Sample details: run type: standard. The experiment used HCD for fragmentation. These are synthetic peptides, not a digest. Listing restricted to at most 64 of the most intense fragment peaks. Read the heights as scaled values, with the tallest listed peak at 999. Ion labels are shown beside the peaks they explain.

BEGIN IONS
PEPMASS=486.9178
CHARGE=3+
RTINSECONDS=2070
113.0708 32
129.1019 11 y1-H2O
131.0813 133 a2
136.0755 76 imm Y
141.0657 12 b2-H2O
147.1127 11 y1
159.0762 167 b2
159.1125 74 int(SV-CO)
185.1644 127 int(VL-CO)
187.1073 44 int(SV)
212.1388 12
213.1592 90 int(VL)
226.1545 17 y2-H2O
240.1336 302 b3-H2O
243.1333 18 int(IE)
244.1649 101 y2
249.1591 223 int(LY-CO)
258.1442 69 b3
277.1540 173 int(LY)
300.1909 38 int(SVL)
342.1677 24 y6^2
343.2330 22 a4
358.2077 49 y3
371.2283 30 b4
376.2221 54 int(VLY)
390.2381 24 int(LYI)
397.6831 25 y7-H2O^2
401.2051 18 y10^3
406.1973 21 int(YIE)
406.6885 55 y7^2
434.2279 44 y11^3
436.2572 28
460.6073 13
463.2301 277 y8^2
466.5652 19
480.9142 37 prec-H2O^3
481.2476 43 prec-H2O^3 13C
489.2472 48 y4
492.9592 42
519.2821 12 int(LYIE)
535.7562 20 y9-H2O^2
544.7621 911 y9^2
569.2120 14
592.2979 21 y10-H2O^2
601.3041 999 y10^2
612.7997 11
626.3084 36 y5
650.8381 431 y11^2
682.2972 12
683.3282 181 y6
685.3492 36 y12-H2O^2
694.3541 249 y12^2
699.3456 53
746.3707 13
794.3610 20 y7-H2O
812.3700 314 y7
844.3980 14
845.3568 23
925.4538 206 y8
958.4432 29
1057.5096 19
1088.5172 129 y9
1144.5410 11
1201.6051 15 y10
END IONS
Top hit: ASVLYIEGHMNPK
Confidence in the match: 99%
Modifications: none | Precursor error: -1.4 ppm | Intensity explained: 95%